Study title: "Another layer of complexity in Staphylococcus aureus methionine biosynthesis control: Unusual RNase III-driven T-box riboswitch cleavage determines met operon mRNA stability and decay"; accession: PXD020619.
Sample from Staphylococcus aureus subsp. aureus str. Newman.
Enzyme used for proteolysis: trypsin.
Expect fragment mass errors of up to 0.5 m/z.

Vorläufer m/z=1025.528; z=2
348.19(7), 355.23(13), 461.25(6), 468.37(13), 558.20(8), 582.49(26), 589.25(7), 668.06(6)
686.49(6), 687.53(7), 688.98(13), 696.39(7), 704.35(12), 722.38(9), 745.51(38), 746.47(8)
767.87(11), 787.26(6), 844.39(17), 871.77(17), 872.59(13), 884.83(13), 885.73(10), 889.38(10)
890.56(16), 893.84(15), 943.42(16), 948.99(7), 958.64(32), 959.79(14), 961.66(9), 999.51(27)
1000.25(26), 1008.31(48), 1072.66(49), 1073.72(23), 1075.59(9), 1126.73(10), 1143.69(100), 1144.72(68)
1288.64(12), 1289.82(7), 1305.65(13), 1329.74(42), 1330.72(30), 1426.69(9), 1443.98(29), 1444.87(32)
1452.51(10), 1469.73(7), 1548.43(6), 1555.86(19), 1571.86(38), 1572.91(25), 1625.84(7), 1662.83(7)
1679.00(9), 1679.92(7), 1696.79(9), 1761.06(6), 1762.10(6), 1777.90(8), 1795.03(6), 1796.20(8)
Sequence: YTTIQNWANNVYNLVTK(+8.01) (confidence 0.99)
PTMs: a heavy SILAC label on K17; Matched intensity: 67%; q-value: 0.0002; Protein: Iron-sulfur cluster assembly SufBD family protein SAV0846 (SAV0846, Q99VF9); Location: 258-274; Order not fixed by the main ion series: Y1-T2, T3-I4, N10-V11, T16-K17
Assigned peaks:
348.19(7) [b3-18], 355.23(13) [y3], 461.25(6) [b4-18], 468.37(13) [y4], 558.20(8) [?], 582.49(26) [y5], 589.25(7) [b5-18], 668.06(6) [?]
686.49(6) [?], 687.53(7) [?], 688.98(13) [?], 696.39(7) [?], 704.35(12) [b6-17], 722.38(9) [y12^2+], 745.51(38) [y6], 746.47(8) [y6 M+1]
767.87(11) [?], 787.26(6) [?], 844.39(17) [?], 871.77(17) [?], 872.59(13) [?], 884.83(13) [?], 885.73(10) [?], 889.38(10) [b7-18]
890.56(16) [b7-17], 893.84(15) [y15^2+], 943.42(16) [?], 948.99(7) [?], 958.64(32) [y8], 959.79(14) [y8 M+1], 961.66(9) [?], 999.51(27) [?]
1000.25(26) [?], 1008.31(48) [?], 1072.66(49) [y9], 1073.72(23) [y9 M+1], 1075.59(9) [b9-17], 1126.73(10) [y10-17], 1143.69(100) [y10], 1144.72(68) [y10 M+1]
1288.64(12) [b11-17], 1289.82(7) [b11-17 M+1], 1305.65(13) [b11], 1329.74(42) [y11], 1330.72(30) [y11 M+1], 1426.69(9) [y12-17], 1443.98(29) [y12], 1444.87(32) [y12 M+1]
1452.51(10) [?], 1469.73(7) [?], 1548.43(6) [?], 1555.86(19) [?], 1571.86(38) [y13], 1572.91(25) [y13 M+1], 1625.84(7) [?], 1662.83(7) [?]
1679.00(9) [?], 1679.92(7) [?], 1696.79(9) [?], 1761.06(6) [?], 1762.10(6) [?], 1777.90(8) [b15-17], 1795.03(6) [b15], 1796.20(8) [b15 M+1]